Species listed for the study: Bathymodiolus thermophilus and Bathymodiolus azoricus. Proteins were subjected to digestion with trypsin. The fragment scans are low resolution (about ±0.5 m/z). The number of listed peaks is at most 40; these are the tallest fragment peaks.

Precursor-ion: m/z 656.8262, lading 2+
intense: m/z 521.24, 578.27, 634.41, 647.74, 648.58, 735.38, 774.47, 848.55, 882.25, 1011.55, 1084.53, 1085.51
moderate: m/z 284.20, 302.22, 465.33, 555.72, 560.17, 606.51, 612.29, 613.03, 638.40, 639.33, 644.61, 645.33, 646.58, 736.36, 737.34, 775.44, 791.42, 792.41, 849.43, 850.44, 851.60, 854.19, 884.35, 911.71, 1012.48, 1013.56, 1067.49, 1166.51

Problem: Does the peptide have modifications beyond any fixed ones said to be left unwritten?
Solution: Nope.

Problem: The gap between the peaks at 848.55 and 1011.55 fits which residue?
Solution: The gap is 163.00, which matches tyrosine (Y), residue mass 163.06.

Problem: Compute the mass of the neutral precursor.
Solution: From (m/z − 1.00728) × 2 we get 1311.638 Da.

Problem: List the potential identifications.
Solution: DSVYLTLDQMK - near certain

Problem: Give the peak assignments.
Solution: {"284.20": "b3-H2O", "302.22": "b3", "465.33": "b4", "521.24": "y4", "555.72": "y9^2", "578.27": "b5", "634.41": "y5", "647.74": "p-H2O^2", "735.38": "y6", "736.36": "y6 13C", "774.47": "b7-H2O", "775.44": "b7-H2O 13C", "792.41": "b7", "848.55": "y7", "849.43": "y7 13C", "1011.55": "y8", "1012.48": "y8 13C", "1166.51": "b10"}

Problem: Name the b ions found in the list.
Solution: b3, b4, b5, b7 and b10.

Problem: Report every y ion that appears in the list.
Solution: y4, y5, y6, y7, y8 and y9.

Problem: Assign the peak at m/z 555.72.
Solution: m/z 555.72 is labelled y9^2, which refers to the last 9 residues (VYLTLDQMK), charge 2+.

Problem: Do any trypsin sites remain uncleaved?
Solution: None were missed.